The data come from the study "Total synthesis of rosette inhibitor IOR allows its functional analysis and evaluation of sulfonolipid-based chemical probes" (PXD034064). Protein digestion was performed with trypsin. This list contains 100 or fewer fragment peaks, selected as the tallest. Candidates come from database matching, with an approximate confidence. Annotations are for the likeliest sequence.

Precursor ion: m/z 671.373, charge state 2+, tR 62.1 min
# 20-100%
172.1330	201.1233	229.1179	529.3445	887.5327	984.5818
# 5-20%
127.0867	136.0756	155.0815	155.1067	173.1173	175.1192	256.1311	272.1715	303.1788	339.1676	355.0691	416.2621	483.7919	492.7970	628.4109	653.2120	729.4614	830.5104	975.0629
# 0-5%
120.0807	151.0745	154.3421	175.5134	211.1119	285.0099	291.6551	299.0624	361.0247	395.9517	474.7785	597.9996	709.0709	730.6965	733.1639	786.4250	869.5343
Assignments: 127.0867 is internal PG-CO; 155.0815 is internal PG; 175.1192 is y1; 201.1233 is a2; 211.1119 is b2-H2O; 229.1179 is b2; 256.1311 is internal PGT; 303.1788 is y2; 416.2621 is y3; 483.7919 is y9-H2O 2+; 492.7970 is y9 2+; 529.3445 is y4; 628.4109 is y5; 729.4614 is y6; 830.5104 is y7; 887.5327 is y8; 984.5818 is y9
Potential peptides: {"DLEPGTTVILQR": "99%"}
Molecular formula: C58H100N16O20
Calculated monoisotopic mass: 1340.7300 Da
Matched intensity: 71%
Backbone bonds with an ion: 10 of 11
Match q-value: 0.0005
Protein: SET domain-containing protein (PTSG_06889, F2UF35)
Location: 47-58
Organism: Salpingoeca rosetta